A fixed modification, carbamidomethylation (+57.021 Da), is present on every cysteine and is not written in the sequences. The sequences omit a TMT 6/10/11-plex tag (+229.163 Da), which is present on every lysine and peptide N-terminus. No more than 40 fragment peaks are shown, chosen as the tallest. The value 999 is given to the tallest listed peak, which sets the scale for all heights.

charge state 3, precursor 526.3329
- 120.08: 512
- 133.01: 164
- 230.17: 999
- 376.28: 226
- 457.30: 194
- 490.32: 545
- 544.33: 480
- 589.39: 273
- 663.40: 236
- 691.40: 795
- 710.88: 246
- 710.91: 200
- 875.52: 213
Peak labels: y1 +K = 376.28; y2 +N = 490.32; y3 +V = 589.39; b2 +LN = 457.30; b3 +S = 544.33; b4 +F = 691.40; b6 +IA = 875.52; a4 = 663.40; immonium F = 120.08; intact tag = 230.17
Candidate sequences:
1) LNSFIALVNK 99%
Formula: C68[13C]8H127N15[15N]2O18; Monoisotopic mass: 1575.9754 Da; Error: +0.9 ppm; Matched intensity: 88%; Cleavages seen: 7 of 9; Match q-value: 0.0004; Source protein: Cytochrome P450 2D26 (Cyp2d26, Q8CIM7); Species: Mus musculus; Precursor neutral mass: 1575.977 Da

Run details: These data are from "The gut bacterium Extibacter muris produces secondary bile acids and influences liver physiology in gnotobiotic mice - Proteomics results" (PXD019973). The origin of the sample is Mus musculus. Recorded for this sample: material: liver. Digestion of the proteins employed trypsin. Acquisition instrument: Q Exactive HF.